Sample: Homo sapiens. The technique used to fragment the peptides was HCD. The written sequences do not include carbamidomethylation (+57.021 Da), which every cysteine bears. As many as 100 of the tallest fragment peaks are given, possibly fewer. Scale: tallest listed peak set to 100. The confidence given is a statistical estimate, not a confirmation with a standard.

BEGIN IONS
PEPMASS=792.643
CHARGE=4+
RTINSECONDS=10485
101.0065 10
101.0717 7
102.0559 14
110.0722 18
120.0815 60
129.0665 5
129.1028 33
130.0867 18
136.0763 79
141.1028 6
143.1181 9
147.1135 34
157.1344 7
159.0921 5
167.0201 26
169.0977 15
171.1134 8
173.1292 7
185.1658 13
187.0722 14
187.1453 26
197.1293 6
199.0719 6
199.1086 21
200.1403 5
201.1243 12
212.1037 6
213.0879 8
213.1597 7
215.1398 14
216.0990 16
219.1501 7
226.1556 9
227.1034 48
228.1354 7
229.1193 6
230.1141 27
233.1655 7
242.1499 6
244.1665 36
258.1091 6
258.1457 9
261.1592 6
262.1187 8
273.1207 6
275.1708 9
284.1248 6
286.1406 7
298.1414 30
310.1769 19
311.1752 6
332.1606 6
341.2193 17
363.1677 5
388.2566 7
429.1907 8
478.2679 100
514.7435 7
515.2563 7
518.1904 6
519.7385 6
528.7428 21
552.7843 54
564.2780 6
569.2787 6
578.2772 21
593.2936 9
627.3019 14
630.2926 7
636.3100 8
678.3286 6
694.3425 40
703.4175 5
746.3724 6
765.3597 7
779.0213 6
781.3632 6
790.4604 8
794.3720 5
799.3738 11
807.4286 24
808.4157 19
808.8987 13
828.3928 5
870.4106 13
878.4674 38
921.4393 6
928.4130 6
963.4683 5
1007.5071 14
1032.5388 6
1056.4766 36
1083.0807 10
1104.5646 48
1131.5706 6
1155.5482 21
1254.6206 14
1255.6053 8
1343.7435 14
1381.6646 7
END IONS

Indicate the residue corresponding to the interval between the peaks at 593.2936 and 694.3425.
The gap is 101.0489, which matches threonine (T), residue mass 101.0477.

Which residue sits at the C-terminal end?
K = lysine.

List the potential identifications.
1. SFGHPSSVAGEVVFNTGLGGYPEAITDPAYK (99%)

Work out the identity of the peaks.
y1 147.1135, y2 310.1769, y4 478.2679, y5 593.2936, y6 694.3425, y7 807.4286, y8 878.4674, y9 1007.5071, y10 1104.5646, y10(2+) 552.7843, y13 1381.6646, b4 429.1907, b8 799.3738, b9 870.4106, b11 1056.4766, b11(2+) 528.7428, b12 1155.5482, b12(2+) 578.2772, b13 1254.6206, b16(2+) 808.8987, y1-18 129.1028, y1-17 130.0867, b8-18 781.3632, b11-18(2+) 519.7385, b17-18(2+) 828.3928, int AG-28 101.0717, int AG 129.0665, int PA-28 141.1028, int VA-28 143.1181, int PA 169.0977, int VA 171.1134, int GE 187.0722, int IT-28 187.1453, int IT-18 197.1293, int PE-28 199.1086, int EV-28 201.1243, int DP 213.0879, int IT 215.1398, int NT 216.0990, int PE 227.1034, int VAG 228.1354, int EV 229.1193, int AGE 258.1091, int SVA 258.1457, int FN 262.1187, int NTG 273.1207, int DPA 284.1248, int GEV 286.1406, int PEA 298.1414, int PAY 332.1606, int FNT 363.1677, int PEAITD 627.3019, E immonium 102.0559, H immonium 110.0722, F immonium 120.0815, Y immonium 136.0763

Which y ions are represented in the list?
y1, y2, y4, y5, y6, y7, y8, y9, y10 and y13.

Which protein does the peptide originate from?
Carbamoyl-phosphate synthase [ammonia], mitochondrial (CPS1, P31327), residues 60 to 90.

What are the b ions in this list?
b4, b8, b9, b11, b12, b13 and b16.

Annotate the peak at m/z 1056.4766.
m/z 1056.4766 corresponds to b11, i.e. the first 11 residues (SFGHPSSVAGE), charge 1+.